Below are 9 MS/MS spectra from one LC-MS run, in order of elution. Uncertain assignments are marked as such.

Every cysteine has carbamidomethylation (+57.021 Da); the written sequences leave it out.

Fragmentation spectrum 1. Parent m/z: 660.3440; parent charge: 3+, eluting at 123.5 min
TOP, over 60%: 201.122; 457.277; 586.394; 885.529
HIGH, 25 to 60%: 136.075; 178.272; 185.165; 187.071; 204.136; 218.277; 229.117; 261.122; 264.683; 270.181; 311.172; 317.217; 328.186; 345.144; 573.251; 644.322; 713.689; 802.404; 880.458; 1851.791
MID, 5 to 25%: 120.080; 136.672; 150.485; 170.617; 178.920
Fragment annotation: {"586.39": "y6", "201.12": "a2", "885.53": "y9", "136.08": "Imm-Y", "573.25": "b5", "204.14": "y2", "317.22": "y3", "270.18": "int GIV", "229.12": "b2"}
Call: DITDQLDYEGELGIVIGK with an M+1 precursor
Conf.: 0.90
Close rivals: -
From protein: Uncharacterized protein SAV0968 (SAV0968, Q99VC2); Species: Staphylococcus aureus

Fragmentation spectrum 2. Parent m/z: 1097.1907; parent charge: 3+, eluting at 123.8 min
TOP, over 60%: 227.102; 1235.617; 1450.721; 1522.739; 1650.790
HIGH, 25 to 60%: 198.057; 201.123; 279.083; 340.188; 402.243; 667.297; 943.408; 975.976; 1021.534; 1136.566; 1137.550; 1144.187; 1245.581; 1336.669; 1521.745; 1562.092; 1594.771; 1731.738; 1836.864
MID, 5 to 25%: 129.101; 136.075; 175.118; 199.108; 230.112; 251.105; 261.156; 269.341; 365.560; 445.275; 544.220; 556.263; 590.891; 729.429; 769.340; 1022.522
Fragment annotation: {"1235.62": "y9", "227.10": "int PE", "1522.74": "y26-NH3++", "1650.79": "y13", "1450.72": "y11", "1136.57": "y8", "1336.67": "y10", "1521.75": "y12", "1836.86": "y15", "1021.53": "y7", "201.12": "a2", "402.24": "y3", "556.26": "int PELTD", "729.43": "y5", "199.11": "int PE-CO", "175.12": "y1", "136.08": "Imm-Y"}
Call: EVPELTDEIANELDAEANTVDEYK[Butyryl]ENLR
Conf.: 0.40
Close rivals: none of these (0.60)

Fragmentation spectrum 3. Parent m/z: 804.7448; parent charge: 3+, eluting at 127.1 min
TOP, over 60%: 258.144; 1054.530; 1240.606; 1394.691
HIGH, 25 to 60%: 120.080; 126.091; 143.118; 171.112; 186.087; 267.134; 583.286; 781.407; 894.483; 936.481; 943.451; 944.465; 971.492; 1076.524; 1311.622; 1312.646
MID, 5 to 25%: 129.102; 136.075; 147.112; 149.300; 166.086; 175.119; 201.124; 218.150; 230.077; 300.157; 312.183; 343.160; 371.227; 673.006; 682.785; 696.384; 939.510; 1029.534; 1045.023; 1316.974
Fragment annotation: {"1240.61": "y9", "1054.53": "y8", "143.12": "a2", "781.41": "y6", "1311.62": "y10", "171.11": "b2", "894.48": "y7", "312.18": "y2", "175.12": "y1", "300.16": "int LDA"}
Call: GIGQALLDAIM[Oxidation]AWCLNNQIHR with an M+2 precursor
Conf.: 0.90
Close rivals: -

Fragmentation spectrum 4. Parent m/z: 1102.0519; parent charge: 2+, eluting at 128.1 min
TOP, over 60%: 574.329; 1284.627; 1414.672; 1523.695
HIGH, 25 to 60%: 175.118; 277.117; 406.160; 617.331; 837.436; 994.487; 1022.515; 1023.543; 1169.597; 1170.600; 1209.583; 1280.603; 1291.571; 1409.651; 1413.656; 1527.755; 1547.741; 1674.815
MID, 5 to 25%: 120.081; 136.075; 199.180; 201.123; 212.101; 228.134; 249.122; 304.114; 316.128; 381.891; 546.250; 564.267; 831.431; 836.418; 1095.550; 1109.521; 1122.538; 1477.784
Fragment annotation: {"574.33": "y5", "1284.63": "y11", "1170.60": "y10 isotope", "1413.66": "y12", "1169.60": "y10", "1022.52": "y9", "175.12": "y1", "199.18": "a2", "120.08": "Imm-F", "836.42": "y7", "304.11": "int STD"}
Call: LISTDFIEDFSVFDGQTIR
Conf.: 0.90
Close rivals: -
From protein: Small ribosomal subunit protein bS1 (rpsA, Q99U14); Species: Staphylococcus aureus

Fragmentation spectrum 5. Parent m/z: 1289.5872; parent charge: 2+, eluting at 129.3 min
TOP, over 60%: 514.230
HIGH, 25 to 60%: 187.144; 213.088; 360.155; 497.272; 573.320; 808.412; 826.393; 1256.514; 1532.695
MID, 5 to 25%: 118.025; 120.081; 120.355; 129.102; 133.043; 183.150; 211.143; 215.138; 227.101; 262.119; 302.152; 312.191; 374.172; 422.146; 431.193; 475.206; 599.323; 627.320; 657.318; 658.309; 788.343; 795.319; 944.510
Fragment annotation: {"826.39": "y7", "1256.51": "b10", "795.32": "b6", "422.15": "b3", "262.12": "b2", "133.04": "Imm-C(cam)", "120.08": "Imm-F"}
Call: FNCPEFTSLCPITGQPDFATIY
Conf.: 0.60
Close rivals: none of these (0.40)

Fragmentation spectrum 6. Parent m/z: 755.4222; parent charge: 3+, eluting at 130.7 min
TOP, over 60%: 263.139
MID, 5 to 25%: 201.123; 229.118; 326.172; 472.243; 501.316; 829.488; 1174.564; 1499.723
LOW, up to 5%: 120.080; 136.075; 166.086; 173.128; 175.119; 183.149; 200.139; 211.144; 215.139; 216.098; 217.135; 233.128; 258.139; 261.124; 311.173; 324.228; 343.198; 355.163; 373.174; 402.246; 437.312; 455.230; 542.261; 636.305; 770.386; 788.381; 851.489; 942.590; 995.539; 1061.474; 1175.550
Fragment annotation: {"829.49": "y7", "501.32": "y4", "183.15": "a2", "851.49": "b8", "324.23": "b3", "437.31": "b4", "211.14": "b2", "402.25": "y3", "175.12": "y1"}
Call: PILIVADEVEGDALTNIVLNR
Conf.: 0.90
Close rivals: -

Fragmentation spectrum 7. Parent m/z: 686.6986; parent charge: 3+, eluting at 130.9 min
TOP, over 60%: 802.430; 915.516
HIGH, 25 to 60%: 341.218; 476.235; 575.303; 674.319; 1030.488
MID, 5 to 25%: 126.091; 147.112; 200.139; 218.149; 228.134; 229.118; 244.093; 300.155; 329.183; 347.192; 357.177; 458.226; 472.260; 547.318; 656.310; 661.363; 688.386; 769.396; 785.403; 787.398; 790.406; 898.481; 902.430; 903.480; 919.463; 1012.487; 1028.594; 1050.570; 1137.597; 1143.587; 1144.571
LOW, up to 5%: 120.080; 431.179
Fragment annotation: {"915.52": "y8", "802.43": "y7", "341.22": "b3", "1030.49": "b9", "674.32": "b6", "575.30": "y5", "476.24": "y4", "688.39": "y6", "1028.59": "y9", "228.13": "int LN", "902.43": "b8", "787.40": "b7", "472.26": "b4", "785.40": "y7-NH3", "218.15": "y2", "458.23": "y4-H2O", "1012.49": "b9-H2O", "244.09": "int DQ", "229.12": "int DL", "347.19": "y3", "656.31": "b6-H2O", "329.18": "y3-H2O", "898.48": "y8-NH3", "200.14": "y2-H2O", "357.18": "int LDQ", "769.40": "b7-H2O", "147.11": "y1", "431.18": "int SDLD"}
Call: [Acetyl]-LGKMSDLDQILNLVEEAK
Conf.: 0.85
Close rivals: none of these (0.15)

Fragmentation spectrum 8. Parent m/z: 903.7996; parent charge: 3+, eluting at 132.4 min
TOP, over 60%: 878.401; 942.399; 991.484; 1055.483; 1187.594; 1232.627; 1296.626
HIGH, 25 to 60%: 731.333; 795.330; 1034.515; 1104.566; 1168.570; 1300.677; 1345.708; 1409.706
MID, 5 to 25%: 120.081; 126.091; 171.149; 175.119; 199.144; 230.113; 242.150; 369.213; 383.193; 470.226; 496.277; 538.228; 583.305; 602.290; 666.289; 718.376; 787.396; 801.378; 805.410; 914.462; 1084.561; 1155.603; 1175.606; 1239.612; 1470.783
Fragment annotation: {"942.40": "y7", "1055.48": "y8", "991.48": "y8-CH4SO", "878.40": "y7-CH4SO", "1187.59": "b11", "1232.63": "y11-CH4SO", "1296.63": "y11", "1409.71": "y12", "795.33": "y6", "1300.68": "b12", "1168.57": "y9", "1104.57": "y9-CH4SO", "1345.71": "y12-CH4SO", "731.33": "y6-CH4SO", "666.29": "y5", "383.19": "int PDK[Acetyl]", "199.14": "b2", "126.09": "Imm-K(ac)-NH3", "1175.61": "y10-CH4SO", "171.15": "a2", "1239.61": "y10", "496.28": "int PDK[Acetyl]I", "369.21": "b4-H2O", "538.23": "y4", "787.40": "b8-H2O", "1470.78": "b14", "230.11": "int QT", "718.38": "b7", "175.12": "y1", "602.29": "y5-CH4SO", "805.41": "b8", "242.15": "int LGA", "120.08": "Imm-F", "470.23": "int SPDK[Acetyl]"}
Call: VVTSPSFSPDK[Acetyl]ILGAILFEQTM[Oxidation]DR
Conf.: 0.90
Close rivals: -
From protein: Fructose-bisphosphate aldolase class 1 (fda, P67472); Species: Staphylococcus aureus

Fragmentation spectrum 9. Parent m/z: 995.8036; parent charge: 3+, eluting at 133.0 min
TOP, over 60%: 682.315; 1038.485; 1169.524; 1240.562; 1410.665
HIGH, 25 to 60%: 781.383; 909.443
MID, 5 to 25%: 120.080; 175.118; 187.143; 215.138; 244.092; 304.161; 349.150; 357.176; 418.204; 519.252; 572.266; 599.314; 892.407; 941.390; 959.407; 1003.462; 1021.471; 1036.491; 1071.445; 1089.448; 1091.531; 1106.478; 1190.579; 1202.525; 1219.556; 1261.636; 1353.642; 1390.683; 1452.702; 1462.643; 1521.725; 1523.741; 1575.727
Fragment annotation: {"1240.56": "y10", "1410.67": "y12", "1169.52": "y9", "682.32": "y5", "1038.49": "y8", "909.44": "y7", "781.38": "y6", "519.25": "y4", "1353.64": "y11", "941.39": "b9-H2O", "1106.48": "b10", "175.12": "y1", "1575.73": "b14", "187.14": "a2", "1202.53": "b11-NH3", "959.41": "b9", "572.27": "b5", "120.08": "Imm-F", "1089.45": "b10-NH3", "1219.56": "b11", "892.41": "y7-NH3", "418.20": "y3", "357.18": "int IEN", "1462.64": "b13", "244.09": "int NE", "304.16": "y2", "1523.74": "y13", "215.14": "b2"}
Call: TLNNEN[Deamidated]GQSFIENLGLAMEQVYTNER
Conf.: 0.90
Close rivals: -

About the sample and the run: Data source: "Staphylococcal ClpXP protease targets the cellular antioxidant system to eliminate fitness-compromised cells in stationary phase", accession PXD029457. Species of origin: Staphylococcus aureus. Digest: trypsin. Note that the instrument was Orbitrap Fusion Lumos.